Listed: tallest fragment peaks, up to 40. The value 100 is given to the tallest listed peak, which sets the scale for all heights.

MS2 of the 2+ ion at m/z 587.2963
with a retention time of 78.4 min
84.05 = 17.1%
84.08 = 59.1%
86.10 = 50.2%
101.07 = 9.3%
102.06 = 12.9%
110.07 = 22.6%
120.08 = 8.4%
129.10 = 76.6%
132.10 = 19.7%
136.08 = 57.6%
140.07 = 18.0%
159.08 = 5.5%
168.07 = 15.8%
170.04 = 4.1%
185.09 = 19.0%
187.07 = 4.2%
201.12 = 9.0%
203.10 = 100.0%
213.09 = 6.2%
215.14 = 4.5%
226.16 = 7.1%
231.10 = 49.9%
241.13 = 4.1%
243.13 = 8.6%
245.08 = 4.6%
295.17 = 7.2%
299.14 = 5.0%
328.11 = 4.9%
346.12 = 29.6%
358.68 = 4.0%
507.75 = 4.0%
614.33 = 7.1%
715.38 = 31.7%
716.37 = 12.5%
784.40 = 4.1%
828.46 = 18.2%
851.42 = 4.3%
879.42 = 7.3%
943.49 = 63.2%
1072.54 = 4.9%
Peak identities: 132.10 -> y1 +L; 295.17 -> y2 +Y; 614.33 -> y4 +RY; 715.38 -> y5 +T; 828.46 -> y6 +I; 943.49 -> y7 +D; 1072.54 -> y8 +E; 231.10 -> b2 +TE; 346.12 -> b3 +D; 358.68 -> b6(2+) +ITR; 879.42 -> b7 +Y; 213.09 -> b2-H2O; 328.11 -> b3-H2O; 203.10 -> a2; 851.42 -> a7; 215.14 -> internal IT; 245.08 -> internal ED; 84.05 -> E-H2O immonium; 86.10 -> L/I immonium; 102.06 -> E immonium; 136.08 -> Y immonium
Assignment: TEDITRYYL
Reliability: 99%
Monoisotopic mass: 1172.5714 Da | Mass error: +5.7 ppm | Bond coverage: 8 of 8 | Precursor neutral mass: 1172.578 Da | Order taken from the database: none

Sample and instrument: Taxon: Homo sapiens. Conditions of this sample: strain: HAP1; material: cultured cells; extract: HLA class I immunopeptides (W6/32 immunoprecipitation). The peptides went into the measurement without being digested by a protease. Instrument: Q Exactive HF, HCD.